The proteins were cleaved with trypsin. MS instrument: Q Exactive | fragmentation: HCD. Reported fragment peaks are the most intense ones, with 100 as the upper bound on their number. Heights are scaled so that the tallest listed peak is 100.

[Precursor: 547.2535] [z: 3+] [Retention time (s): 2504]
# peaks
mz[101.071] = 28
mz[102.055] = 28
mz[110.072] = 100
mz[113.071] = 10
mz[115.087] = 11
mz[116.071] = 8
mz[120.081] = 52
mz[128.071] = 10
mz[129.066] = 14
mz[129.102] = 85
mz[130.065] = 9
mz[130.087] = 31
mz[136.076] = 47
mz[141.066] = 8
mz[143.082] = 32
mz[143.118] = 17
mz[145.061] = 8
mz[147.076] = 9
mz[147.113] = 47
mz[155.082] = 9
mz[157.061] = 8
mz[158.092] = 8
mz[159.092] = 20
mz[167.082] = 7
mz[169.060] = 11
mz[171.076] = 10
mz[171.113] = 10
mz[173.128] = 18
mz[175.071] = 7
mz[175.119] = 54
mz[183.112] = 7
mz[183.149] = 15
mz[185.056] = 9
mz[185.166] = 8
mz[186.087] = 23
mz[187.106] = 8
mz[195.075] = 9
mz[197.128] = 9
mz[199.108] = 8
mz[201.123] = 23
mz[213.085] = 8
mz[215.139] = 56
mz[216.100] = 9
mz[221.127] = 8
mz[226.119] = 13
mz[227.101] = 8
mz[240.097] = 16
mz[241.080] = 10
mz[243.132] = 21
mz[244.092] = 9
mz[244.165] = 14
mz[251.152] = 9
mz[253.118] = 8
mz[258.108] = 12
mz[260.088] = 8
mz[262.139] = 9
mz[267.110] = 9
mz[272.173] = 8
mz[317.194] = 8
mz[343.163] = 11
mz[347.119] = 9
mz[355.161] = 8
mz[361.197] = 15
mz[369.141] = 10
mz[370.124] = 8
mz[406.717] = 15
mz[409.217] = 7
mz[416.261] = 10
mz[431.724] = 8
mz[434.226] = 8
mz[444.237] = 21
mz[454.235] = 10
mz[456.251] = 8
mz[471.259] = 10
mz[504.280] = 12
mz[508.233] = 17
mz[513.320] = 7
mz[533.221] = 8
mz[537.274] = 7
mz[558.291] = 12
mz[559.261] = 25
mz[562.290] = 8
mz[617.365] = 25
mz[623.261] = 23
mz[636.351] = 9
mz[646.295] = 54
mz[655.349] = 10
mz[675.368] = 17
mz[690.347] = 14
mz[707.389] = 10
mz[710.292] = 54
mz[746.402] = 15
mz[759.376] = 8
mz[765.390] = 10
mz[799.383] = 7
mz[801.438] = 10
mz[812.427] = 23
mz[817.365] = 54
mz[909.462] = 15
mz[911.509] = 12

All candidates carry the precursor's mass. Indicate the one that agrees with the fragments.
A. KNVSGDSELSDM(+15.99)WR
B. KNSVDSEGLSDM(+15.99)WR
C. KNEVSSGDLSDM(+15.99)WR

C, KNEVSSGDLSDM(+15.99)WR. Matched ions (b and y): 6 for A, 6 for B and 8 for C.

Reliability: almost certain, 99%
Fragment matches: 710.292 [y(5)+] | 817.365 [b(8)+] | 175.119 [y(1)+] | 646.295 [y(5)-CH4SO+] | 102.055 [imm E] | 559.261 [y(4)-CH4SO+] | 623.261 [y(4)+] | 444.237 [y(3)-CH4SO+] | 159.092 [imm W] | 508.233 [y(3)+] | 361.197 [y(2)+] | 226.119 [b(2)-NH3+] | 558.291 [b(5)+] | 343.163 [b(7)-NH3++] | 471.259 [b(4)+] | 113.071 [b(2)-H2O++] | 454.235 [b(4)-NH3+] | 158.092 [y(1)-NH3+] | 533.221 [y(9)-NH3++] | 355.161 [b(3)-NH3+] | 759.376 [y(6)-CH4SO+]